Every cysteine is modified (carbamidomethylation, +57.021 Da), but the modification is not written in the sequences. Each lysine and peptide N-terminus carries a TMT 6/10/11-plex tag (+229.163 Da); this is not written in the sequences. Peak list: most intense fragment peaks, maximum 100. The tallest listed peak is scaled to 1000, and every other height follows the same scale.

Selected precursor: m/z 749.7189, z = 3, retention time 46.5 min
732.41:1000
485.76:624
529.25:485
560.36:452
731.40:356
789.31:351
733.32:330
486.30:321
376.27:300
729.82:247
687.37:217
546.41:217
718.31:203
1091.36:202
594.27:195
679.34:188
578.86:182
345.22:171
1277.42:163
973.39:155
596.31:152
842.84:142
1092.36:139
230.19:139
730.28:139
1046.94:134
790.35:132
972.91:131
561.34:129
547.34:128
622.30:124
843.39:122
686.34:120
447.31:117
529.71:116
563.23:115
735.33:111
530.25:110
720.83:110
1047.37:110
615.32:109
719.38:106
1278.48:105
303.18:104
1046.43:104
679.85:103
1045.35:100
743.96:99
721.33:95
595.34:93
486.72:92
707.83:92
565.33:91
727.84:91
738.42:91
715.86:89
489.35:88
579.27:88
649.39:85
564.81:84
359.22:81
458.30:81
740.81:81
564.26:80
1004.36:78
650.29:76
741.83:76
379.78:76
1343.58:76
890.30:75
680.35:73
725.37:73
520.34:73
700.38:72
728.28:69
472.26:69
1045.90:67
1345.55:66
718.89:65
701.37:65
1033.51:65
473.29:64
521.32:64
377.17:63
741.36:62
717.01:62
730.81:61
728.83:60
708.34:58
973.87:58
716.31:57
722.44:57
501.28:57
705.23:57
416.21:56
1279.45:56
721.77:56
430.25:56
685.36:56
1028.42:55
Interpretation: KGNPDSVSNTPEMEQR (prob. 99%)
Calculated mass: 2246.1367 Da
Backbone bonds with an ion: 9 of 15
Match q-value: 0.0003
From protein: Nuclear valosin-containing protein-like (NVL, O15381)
Protein positions: 129-144
Precursor neutral mass: 2246.135 Da
Explained peaks:
ion	m/z
y2	303.18
b3++	379.78
b5++	485.76
b6++	529.25
y9++	546.41
y4	563.23
b7++	578.86
b8++	622.30
b9++	679.34
b10-H2O++	720.83
b10++	729.82
b3-NH3	741.36
precursor-H2O+++	743.96
y6	789.31
y6 isotope	790.35
b12++	842.84
y7	890.30
b14++	973.39
y8	1004.36
y9	1091.36
y9 isotope	1092.36
y11	1277.42
y11 isotope	1278.48

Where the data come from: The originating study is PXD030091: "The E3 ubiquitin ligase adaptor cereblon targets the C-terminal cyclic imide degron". Organisms in this study: Homo sapiens and Bos taurus. The study maps C-terminal cyclic imide post-translational modifications in proteins and tests whether the E3 ligase adaptor cereblon recognises them as degrons. Proteomes of tissues (red blood cells, bovine lens) and human cell lines were profiled by TMT-labelled quantitative proteomics to see how cereblon regulates these modifications globally. Sample conditions: strain: HEK293T; material: cultured cells; extract: tryptic peptides, high-pH reversed-phase fraction; fraction: 8. Proteolysis: trypsin. Spectra were acquired by CID fragmentation; the instrument was Orbitrap Fusion Lumos. Fragment masses are of low resolution, good to about 0.5 m/z.